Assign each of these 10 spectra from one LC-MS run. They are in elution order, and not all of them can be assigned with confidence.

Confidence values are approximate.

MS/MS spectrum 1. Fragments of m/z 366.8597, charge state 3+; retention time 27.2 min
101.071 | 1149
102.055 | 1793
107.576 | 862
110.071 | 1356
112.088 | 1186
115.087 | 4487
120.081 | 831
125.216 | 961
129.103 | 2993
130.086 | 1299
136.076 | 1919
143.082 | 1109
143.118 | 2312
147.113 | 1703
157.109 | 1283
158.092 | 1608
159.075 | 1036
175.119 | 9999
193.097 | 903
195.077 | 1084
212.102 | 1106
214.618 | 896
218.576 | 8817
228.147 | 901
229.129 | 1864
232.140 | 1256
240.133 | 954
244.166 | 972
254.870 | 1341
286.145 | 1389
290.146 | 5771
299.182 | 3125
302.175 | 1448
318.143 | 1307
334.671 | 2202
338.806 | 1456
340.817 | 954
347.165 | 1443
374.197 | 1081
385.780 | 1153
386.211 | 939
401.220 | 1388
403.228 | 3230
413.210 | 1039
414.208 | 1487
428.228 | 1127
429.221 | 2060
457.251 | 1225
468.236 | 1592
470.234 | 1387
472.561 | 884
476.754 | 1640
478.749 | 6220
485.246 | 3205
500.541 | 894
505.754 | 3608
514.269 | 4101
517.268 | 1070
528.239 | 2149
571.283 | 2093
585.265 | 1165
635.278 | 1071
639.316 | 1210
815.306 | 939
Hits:
1) AARE(+57.02)PNIDR (favoured, 70%)
2) anything else (outside chance, 30%)
Assigned peaks:
m/z 175.119: y1
m/z 290.146: y2
m/z 403.228: y3
m/z 517.268: y4
m/z 478.749: y7++
m/z 514.269: y8++
m/z 143.082: b2
m/z 299.182: b3
m/z 485.246: b4
m/z 157.109: y1-H2O
m/z 158.092: y1-NH3
m/z 470.234: y7-NH3++
m/z 505.754: y8-NH3++
m/z 115.087: a2
m/z 457.251: a4
m/z 414.208: int. ARE(+57.02)
m/z 112.088: R-NH3 immonium

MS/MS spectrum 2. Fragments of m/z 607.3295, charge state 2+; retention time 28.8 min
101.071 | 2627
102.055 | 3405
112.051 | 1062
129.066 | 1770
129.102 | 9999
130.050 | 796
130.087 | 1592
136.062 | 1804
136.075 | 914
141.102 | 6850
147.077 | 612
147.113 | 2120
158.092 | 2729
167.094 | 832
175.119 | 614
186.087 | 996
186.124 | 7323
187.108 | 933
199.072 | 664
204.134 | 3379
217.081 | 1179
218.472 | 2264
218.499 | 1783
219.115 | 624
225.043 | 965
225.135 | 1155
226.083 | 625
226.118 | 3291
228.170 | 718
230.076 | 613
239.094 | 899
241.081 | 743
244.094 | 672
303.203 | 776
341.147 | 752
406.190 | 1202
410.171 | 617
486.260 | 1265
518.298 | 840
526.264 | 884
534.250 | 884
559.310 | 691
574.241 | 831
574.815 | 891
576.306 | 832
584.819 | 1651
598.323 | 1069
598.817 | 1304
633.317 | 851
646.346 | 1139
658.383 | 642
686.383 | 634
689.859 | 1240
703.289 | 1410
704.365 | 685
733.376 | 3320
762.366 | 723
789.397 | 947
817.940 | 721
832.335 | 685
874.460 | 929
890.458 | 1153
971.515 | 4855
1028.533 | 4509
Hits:
1) (+57.02)-KGPGLAVQSGDK (probable, 85%)
2) anything else (outside chance, 15%)
Molecular formula: C51H88N16O18
Monoisotopic mass: 1212.6463 Da
Precursor error: -1.5 ppm
Matched intensity: 43%
Backbone bonds with an ion: 8 of 11
Assigned peaks:
m/z 147.113: y1
m/z 406.190: y4
m/z 534.250: y5
m/z 633.317: y6
m/z 704.365: y7
m/z 874.460: y9
m/z 971.515: y10
m/z 486.260: y10++
m/z 1028.533: y11
m/z 186.124: b1
m/z 129.102: y1-H2O
m/z 130.087: y1-NH3
m/z 225.135: b2-H2O
m/z 226.118: b2-NH3
m/z 598.323: precursor-H2O++
m/z 598.817: precursor-NH3++
m/z 101.071: Q immonium

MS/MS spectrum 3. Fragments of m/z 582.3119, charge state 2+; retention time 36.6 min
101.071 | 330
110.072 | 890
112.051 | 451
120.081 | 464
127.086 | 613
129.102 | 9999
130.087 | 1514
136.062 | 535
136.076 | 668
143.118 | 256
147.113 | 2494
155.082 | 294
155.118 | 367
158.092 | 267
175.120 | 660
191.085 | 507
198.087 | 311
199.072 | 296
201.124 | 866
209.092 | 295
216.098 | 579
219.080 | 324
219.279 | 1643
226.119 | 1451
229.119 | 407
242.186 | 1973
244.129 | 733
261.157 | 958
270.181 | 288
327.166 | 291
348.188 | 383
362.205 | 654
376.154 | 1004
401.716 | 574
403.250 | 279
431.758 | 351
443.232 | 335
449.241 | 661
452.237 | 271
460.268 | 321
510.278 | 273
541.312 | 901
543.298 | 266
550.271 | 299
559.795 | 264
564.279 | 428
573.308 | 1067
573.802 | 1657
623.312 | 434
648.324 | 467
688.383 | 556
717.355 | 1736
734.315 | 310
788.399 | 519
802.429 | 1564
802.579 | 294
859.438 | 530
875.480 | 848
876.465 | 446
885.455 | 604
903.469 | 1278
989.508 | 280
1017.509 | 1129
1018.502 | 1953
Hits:
1) (+57.02)-VIRDFNTNK (uncertain, 60%)
2) VIRD(+57.02)FNTNK (outside chance, 10%)
3) anything else (outside chance, 30%)
Assigned peaks, taking the likeliest candidate:
m/z 147.113: y1
m/z 261.157: y2
m/z 362.205: y3
m/z 623.312: y5
m/z 270.181: b2
m/z 541.312: b4
m/z 688.383: b5
m/z 802.429: b6
m/z 401.716: b6++
m/z 903.469: b7
m/z 452.237: b7++
m/z 1017.509: b8
m/z 130.087: y1-NH3
m/z 244.129: y2-NH3
m/z 989.508: y8-H2O
m/z 885.455: b7-H2O
m/z 443.232: b7-H2O++
m/z 129.102: a1
m/z 242.186: a2
m/z 875.480: a7
m/z 573.308: precursor-H2O++
m/z 573.802: precursor-NH3++
m/z 198.087: int. NT-H2O
m/z 216.098: int. NT
m/z 120.081: F immonium

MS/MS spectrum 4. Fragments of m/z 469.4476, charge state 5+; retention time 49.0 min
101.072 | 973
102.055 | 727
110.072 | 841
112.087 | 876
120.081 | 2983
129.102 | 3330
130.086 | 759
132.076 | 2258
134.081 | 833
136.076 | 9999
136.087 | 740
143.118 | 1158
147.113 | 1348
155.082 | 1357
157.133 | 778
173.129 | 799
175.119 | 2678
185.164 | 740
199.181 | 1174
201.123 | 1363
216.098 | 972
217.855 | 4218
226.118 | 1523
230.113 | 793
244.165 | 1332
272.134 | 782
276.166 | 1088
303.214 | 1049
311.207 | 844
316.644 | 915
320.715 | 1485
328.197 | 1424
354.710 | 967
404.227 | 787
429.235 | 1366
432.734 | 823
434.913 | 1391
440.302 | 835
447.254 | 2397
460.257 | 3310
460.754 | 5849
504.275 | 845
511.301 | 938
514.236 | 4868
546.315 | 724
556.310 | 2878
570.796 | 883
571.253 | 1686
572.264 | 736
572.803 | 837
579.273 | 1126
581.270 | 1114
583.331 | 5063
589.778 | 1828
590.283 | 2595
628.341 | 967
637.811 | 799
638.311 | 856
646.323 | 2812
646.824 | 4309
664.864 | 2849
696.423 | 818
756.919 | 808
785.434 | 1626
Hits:
1) RDQNYPGAIAIHH(+57.02)PNVAEKR (uncertain, 50%)
2) RDQNYPGAIAIHHPNVAE(+57.02)KR (outside chance, 15%)
3) RDQNYPGAIAIH(+57.02)HPNVAEKR (outside chance, 5%)
4) anything else (outside chance, 30%)
Assigned peaks, taking the likeliest candidate:
m/z 175.119: y1
m/z 303.214: y2
m/z 504.275: y8++
m/z 572.803: y9++
m/z 664.864: y11++
m/z 756.919: y13++
m/z 785.434: y14++
m/z 556.310: y15+++
m/z 272.134: b2
m/z 514.236: b4
m/z 226.118: int. PGA
m/z 101.072: Q immonium
m/z 102.055: E immonium
m/z 110.072: H immonium
m/z 112.087: R-NH3 immonium
m/z 136.076: Y immonium

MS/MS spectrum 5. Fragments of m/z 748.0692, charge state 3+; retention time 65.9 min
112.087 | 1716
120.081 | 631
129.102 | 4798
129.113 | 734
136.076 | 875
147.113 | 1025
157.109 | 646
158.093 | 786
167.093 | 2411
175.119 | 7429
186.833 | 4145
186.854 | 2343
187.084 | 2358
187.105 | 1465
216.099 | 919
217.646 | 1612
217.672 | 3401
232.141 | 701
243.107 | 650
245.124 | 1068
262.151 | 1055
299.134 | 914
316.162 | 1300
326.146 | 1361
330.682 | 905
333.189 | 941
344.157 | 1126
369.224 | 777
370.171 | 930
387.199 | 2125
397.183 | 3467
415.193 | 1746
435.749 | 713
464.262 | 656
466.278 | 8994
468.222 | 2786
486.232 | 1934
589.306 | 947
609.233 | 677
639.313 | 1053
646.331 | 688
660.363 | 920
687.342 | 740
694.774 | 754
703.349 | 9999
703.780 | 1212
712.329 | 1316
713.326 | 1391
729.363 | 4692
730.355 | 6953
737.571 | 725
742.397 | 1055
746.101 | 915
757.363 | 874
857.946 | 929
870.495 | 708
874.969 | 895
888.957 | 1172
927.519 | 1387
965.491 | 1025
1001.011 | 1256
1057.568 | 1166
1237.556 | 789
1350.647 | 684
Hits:
1) KLASQGDSISSQLGPIH(+57.02)PPPR (probable, 90%)
Molecular formula: C97H160N30O31
Monoisotopic mass: 2241.1866 Da
Precursor error: -0.4 ppm
Matched intensity: 28%
Backbone bonds with an ion: 9 of 20
Assigned peaks:
m/z 175.119: y1
m/z 369.224: y3
m/z 466.278: y4
m/z 660.363: y5
m/z 330.682: y5++
m/z 870.495: y7
m/z 435.749: y7++
m/z 927.519: y8
m/z 464.262: y8++
m/z 857.946: y16++
m/z 965.491: y18++
m/z 1001.011: y19++
m/z 888.957: b17++
m/z 157.109: y1-H2O
m/z 158.093: y1-NH3
m/z 742.397: precursor-NH3+++
m/z 344.157: int. ASQG
m/z 112.087: R-NH3 immonium
m/z 129.113: R immonium

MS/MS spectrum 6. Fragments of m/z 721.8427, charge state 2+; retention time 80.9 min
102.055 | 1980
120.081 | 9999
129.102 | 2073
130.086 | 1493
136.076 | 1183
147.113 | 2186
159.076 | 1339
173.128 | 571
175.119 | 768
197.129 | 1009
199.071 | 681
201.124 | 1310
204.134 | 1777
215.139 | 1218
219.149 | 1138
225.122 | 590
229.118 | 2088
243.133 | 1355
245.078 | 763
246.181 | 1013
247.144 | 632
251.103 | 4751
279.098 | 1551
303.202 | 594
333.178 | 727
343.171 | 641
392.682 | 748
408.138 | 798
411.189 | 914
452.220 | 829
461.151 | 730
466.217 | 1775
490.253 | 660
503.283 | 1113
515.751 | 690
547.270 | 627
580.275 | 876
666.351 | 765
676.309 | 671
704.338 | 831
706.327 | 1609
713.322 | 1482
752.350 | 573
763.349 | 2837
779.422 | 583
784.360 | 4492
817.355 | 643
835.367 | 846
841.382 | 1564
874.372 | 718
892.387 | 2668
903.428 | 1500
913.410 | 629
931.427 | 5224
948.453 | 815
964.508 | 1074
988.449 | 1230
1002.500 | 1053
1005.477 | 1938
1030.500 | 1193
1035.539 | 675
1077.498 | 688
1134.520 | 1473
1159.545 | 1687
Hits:
1) DYEAGQLYGLE(+57.02)K (favoured, 75%)
2) anything else (outside chance, 25%)
Assigned peaks:
m/z 147.113: y1
m/z 333.178: y2
m/z 503.283: y4
m/z 666.351: y5
m/z 779.422: y6
m/z 964.508: y8
m/z 1035.539: y9
m/z 279.098: b2
m/z 408.138: b3
m/z 129.102: y1-H2O
m/z 130.086: y1-NH3
m/z 251.103: a2
m/z 713.322: precursor-NH3++
m/z 102.055: E immonium
m/z 136.076: Y immonium

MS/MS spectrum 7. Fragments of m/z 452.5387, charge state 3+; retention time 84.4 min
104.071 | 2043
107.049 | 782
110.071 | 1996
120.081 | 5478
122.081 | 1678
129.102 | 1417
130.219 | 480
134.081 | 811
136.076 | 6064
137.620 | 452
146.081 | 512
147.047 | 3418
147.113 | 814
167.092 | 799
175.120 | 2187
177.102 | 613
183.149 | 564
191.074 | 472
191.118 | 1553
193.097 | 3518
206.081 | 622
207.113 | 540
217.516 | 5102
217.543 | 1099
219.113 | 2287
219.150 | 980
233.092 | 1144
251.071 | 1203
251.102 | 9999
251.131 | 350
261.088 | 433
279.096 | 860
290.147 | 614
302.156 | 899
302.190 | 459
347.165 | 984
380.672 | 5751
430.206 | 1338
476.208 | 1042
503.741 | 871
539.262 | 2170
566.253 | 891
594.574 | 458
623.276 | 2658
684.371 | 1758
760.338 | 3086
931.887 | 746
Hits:
1) DYAFVHFE(+57.02)DR (uncertain, 45%)
2) DYAFVHFED(+57.02)R (outside chance, 25%)
3) anything else (outside chance, 30%)
Assigned peaks, taking the likeliest candidate:
m/z 175.120: y1
m/z 290.147: y2
m/z 476.208: y3
m/z 623.276: y4
m/z 760.338: y5
m/z 380.672: y5++
m/z 430.206: y6++
m/z 503.741: y7++
m/z 539.262: y8++
m/z 279.096: b2
m/z 261.088: b2-H2O
m/z 251.102: a2
m/z 191.118: int. AF-CO
m/z 219.113: int. AF
m/z 110.071: H immonium
m/z 120.081: F immonium
m/z 136.076: Y immonium

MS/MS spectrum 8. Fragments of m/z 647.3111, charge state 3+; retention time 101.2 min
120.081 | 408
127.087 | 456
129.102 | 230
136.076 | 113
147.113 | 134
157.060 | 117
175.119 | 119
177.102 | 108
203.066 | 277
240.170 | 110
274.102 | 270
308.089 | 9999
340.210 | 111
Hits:
1) SDALETLGFLNH(+57.02)YQM(+15.99)K (outside chance, 25%)
2) SDALE(+57.02)TLGFLNHYQM(+15.99)K (outside chance, 10%)
3) anything else (favoured, 65%)
Assigned peaks, taking the likeliest candidate:
m/z 147.113: y1
m/z 203.066: b2
m/z 274.102: b3
m/z 129.102: y1-H2O
m/z 120.081: F immonium
m/z 136.076: Y immonium

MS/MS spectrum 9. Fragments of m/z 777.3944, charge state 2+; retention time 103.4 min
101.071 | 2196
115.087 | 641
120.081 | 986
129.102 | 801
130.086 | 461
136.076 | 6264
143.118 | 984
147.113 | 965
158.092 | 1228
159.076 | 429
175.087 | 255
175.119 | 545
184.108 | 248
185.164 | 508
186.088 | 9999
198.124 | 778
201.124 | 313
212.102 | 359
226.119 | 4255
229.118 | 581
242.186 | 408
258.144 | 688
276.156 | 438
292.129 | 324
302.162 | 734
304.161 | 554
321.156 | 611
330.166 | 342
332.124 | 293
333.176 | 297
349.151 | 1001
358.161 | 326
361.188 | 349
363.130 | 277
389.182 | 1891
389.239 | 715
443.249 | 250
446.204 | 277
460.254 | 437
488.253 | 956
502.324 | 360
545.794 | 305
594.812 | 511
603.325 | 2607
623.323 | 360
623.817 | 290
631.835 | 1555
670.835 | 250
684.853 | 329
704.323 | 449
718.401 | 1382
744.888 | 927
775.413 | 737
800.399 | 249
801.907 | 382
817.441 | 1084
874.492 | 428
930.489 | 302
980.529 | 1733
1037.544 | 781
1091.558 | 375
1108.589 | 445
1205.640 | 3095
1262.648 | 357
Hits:
1) (+57.02)-AGYPQYVSEILEK (favoured, 70%)
2) anything else (outside chance, 30%)
Assigned peaks:
m/z 147.113: y1
m/z 276.156: y2
m/z 389.239: y3
m/z 502.324: y4
m/z 718.401: y6
m/z 980.529: y8
m/z 1108.589: y9
m/z 1205.640: y10
m/z 603.325: y10++
m/z 684.853: y11++
m/z 186.088: b2
m/z 349.151: b3
m/z 446.204: b4
m/z 129.102: y1-H2O
m/z 130.086: y1-NH3
m/z 258.144: y2-H2O
m/z 1091.558: y9-NH3
m/z 545.794: y9-H2O++
m/z 594.812: y10-NH3++
m/z 101.071: a1
m/z 158.092: a2
m/z 321.156: a3
m/z 198.124: int. PQ-CO
m/z 226.119: int. PQ
m/z 292.129: int. QY
m/z 330.166: int. SEI
m/z 389.182: int. YPQ
m/z 443.249: int. SEIL
m/z 488.253: int. PQYV
m/z 704.323: int. PQYVSE
m/z 136.076: Y immonium

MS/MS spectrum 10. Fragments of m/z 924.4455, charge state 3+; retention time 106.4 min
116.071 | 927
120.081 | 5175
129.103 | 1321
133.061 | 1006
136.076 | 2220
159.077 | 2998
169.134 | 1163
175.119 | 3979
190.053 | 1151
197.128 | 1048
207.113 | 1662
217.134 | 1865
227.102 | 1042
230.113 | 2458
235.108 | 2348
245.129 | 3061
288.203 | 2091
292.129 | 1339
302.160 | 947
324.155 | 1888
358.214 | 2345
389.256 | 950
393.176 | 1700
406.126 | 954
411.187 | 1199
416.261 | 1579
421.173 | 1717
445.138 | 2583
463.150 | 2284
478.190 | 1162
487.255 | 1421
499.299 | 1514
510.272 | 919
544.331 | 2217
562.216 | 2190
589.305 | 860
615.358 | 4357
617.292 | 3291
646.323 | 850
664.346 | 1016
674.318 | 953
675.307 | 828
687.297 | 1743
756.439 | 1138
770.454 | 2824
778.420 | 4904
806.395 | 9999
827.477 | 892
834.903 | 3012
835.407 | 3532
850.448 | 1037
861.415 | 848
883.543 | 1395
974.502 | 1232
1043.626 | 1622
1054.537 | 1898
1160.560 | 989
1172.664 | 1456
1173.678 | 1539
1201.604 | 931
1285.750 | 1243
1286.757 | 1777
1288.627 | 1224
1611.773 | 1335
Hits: unidentified

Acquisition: In terms of species, the sample is from Homo sapiens. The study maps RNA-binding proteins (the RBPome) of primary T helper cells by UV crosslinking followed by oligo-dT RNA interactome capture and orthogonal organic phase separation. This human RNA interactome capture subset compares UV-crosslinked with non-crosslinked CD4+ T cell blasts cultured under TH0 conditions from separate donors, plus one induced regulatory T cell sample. The sample: material: CD4+ T helper cells (TH0 culture); treatment: UV crosslinking; extract: oligo-dT RNA interactome capture eluate, RNase treated. For digestion, trypsin was used. Precursors were fragmented using HCD; instrument: Q Exactive HF.